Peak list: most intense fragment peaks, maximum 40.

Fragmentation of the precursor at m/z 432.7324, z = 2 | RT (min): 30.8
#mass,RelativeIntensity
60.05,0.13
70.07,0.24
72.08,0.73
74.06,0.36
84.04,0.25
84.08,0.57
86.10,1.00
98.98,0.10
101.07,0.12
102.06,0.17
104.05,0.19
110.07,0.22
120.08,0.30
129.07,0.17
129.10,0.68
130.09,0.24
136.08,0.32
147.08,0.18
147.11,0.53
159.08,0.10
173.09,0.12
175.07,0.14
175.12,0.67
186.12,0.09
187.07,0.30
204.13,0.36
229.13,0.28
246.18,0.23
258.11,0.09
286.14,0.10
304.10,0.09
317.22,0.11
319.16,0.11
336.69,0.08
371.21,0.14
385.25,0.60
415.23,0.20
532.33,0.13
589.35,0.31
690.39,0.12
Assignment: SSTGFPIR
Confidence: 0.99
Other possibilities: -
Modifications: none
Formula: C38H61N11O12
Theoretical neutral mass: 863.4501 Da
Matched intensity: 42%
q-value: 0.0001
Assignments: {"imm L/I": 86.10, "y1": 175.12, "y3": 385.25, "imm T": 74.06, "y5": 589.35, "imm F": 120.08, "imm P": 70.07, "GFPI internal": 415.23, "a2": 147.08, "b2": 175.07, "y4": 532.33, "a1": 60.05, "y6": 690.39, "b3-H2O": 258.11, "y6-H2O^2": 336.69}

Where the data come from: Taxonomy: Maribacter sp. MAR_2009_72. Sample details: strain: MAR_2009_72 (DSM 29384); material: cells; medium: HaHa_100V with 0.3 g/L casamino acids; treatment: galactose; dose: 2 g/L; time: harvest at OD600 0.25. Enzymatic digestion was performed using trypsin. Instrument: Q Exactive HF, HCD.